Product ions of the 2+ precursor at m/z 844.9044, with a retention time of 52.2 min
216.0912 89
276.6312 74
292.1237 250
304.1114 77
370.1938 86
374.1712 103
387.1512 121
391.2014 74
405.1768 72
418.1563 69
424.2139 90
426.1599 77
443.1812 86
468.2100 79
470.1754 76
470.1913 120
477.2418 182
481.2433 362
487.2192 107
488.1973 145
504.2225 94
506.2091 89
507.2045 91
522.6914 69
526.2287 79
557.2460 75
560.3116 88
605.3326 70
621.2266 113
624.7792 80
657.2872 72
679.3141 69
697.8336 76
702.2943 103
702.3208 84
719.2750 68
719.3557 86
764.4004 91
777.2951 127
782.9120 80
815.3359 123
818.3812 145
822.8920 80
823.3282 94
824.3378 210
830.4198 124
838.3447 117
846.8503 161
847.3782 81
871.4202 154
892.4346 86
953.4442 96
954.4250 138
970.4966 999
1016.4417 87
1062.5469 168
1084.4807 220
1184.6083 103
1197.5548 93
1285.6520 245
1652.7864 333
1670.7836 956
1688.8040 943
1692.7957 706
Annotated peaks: y8 at 970.4966; prec at 1688.8040; y4 at 481.2433; y8-NH3²⁺ at 477.2418; y7 at 871.4202; b5-H2O at 488.1973; b8 at 818.3812; b4-H2O at 387.1512; b7-NH3 at 702.2943; y3 at 424.2139; b5 at 506.2091; b3 at 304.1114
Peptide call: SESTTNVVNIYGNYK
Certainty: highly likely, 90%
Precursor error: -6.6 ppm; Share of listed intensity explained: 32%; Bond coverage: 6 of 14

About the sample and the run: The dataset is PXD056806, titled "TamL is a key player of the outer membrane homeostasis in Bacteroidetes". Sample: Flavobacterium johnsoniae. Experimental condition: medium: CYE medium. The proteins had been digested by trypsin. Instrument for these spectra: timsTOF Pro.